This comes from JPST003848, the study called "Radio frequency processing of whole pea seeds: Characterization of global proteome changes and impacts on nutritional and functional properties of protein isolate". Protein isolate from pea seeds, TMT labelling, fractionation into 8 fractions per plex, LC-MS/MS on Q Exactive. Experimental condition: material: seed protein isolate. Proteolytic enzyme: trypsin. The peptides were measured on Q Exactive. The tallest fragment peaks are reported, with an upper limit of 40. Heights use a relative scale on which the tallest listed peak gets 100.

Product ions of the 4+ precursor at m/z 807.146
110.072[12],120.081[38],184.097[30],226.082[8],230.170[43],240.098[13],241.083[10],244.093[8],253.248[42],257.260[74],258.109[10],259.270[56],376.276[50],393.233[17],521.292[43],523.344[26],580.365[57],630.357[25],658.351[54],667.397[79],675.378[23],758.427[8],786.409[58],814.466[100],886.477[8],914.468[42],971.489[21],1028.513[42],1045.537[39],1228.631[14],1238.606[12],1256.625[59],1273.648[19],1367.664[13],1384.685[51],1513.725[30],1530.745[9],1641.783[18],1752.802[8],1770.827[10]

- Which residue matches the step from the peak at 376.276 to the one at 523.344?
  Taking the difference yields 147.068, in agreement with phenylalanine (F), residue mass 147.068.

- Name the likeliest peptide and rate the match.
  [+229.1629]-YQHQQGGK[+100.0160]QEQENEGNNIFSGFK[+229.1629] (very likely, 90%)

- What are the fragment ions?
  imm. H (110.072) | imm. F (120.081) | internal EN-H2O (226.082) | cleaved tag (230.170) | internal QE-H2O (240.098) | internal EN (244.093) | internal QE (258.109) | y1 (376.276) | b1 (393.233) | b2 (521.292) | y2 (523.344) | y3 (580.365) | a3 (630.357) | b3 (658.351) | y4 (667.397) | b4 (786.409) | y5 (814.466) | a5 (886.477) | b5 (914.468) | b6 (971.489) | b7 (1028.513) | a8 (1228.631) | b8-H2O (1238.606) | b8 (1256.625) | b9-NH3 (1367.664) | b9 (1384.685) | b10 (1513.725) | b11 (1641.783) | b12-H2O (1752.802) | b12 (1770.827)

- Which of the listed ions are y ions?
  y1, y2, y3, y4 and y5.

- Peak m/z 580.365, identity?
  The peak at m/z 580.365 is y3: the last 3 residues (GFK), charge 1+.